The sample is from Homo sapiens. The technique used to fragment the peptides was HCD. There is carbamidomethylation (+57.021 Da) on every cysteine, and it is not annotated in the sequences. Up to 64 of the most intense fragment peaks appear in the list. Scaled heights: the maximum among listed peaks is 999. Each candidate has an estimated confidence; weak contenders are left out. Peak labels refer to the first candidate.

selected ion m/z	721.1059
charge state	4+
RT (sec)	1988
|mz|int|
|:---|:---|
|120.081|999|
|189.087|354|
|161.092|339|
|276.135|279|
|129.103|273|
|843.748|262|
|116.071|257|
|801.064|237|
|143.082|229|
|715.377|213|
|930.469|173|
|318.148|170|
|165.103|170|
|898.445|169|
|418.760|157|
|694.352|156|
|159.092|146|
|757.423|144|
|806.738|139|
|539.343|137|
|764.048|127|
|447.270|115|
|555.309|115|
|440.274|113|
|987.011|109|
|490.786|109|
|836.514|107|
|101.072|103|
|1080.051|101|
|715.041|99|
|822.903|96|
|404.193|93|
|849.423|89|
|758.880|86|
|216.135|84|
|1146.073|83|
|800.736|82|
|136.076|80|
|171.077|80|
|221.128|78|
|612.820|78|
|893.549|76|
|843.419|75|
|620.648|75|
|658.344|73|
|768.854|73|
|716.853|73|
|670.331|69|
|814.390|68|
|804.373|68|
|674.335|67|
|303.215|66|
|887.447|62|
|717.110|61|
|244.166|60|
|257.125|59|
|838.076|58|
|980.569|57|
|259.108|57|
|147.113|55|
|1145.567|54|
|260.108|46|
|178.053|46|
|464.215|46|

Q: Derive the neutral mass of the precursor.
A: 2880.394 Da, found by subtracting 1.00728 from the m/z and multiplying the difference by 4.

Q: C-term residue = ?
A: It is lysine (K).

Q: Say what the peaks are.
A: y1 (147.113), y2 (303.215), y3 (440.274), y4 (539.343), y7 (836.514), y7 2+ (418.760), y8 2+ (447.270), y9 (980.569), y9 2+ (490.786), y10 2+ (555.309), y11 2+ (612.820), y12 2+ (694.352), y13 2+ (758.880), y14 2+ (822.903), y16 2+ (930.469), y16 3+ (620.648), y17 2+ (987.011), y17 3+ (658.344), y18 2+ (1080.051), y19 2+ (1145.567), y19 3+ (764.048), y20 3+ (806.738), y21 3+ (849.423), y22 3+ (898.445), b2 (189.087), b4 (464.215), y1-H2O (129.103), y14-NH3 2+ (814.390), b2-H2O (171.077), b3-H2O (318.148), b11-H2O 2+ (674.335), a2 (161.092), precursor-NH3 4+ (716.853), internal SK (216.135), internal QQ (257.125), internal QM (260.108), internal FQ (276.135), internal FQQ (404.193), imm. Q (101.072), imm. F (120.081), imm. Y (136.076), imm. W (159.092), precursor-NH3 4+ isotope (717.110), y19 2+ isotope (1146.073)

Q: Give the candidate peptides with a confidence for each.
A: STFQQMWISKQEYDESGPSIVHRK - 99%

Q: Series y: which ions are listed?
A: y1, y2, y3, y4, y7, y8, y9, y10, y11, y12, y13, y14, y16, y17, y18, y19, y20, y21 and y22.

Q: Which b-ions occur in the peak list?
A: b2 and b4.

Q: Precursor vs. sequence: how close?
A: Theoretical m/z = 721.1039, thus error = +2.8 ppm.

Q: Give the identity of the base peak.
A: The peak at m/z 120.081 is the ion imm. F, which here means the immonium ion of phenylalanine.